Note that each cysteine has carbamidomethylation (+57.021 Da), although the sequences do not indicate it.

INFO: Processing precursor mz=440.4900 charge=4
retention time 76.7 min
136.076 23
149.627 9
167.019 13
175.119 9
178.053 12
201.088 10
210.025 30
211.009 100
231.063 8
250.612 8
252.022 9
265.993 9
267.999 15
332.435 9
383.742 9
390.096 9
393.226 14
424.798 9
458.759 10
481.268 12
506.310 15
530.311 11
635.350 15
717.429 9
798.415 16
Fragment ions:
136.076 → imm Y
175.119 → y1
393.226 → y3
481.268 → b8++
506.310 → y4
635.350 → y5
798.415 → y6
Best candidate: KRLPNNTHYELFAR - strong
Mods: none; Precursor mass error: -0.9 ppm; Matched intensity: 27%; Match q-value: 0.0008; Precursor neutral mass: 1757.931 Da; Order not shown by the fragments: K1-H8, F12-A13

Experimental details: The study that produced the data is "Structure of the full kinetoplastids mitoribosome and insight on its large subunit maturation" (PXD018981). The study covers Leishmania tarentolae and Trypanosoma cruzi cruzi. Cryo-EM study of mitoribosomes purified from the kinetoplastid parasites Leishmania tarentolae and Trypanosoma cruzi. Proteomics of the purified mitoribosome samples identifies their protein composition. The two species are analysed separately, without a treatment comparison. Proteolytic enzyme: trypsin. Run on Q Exactive.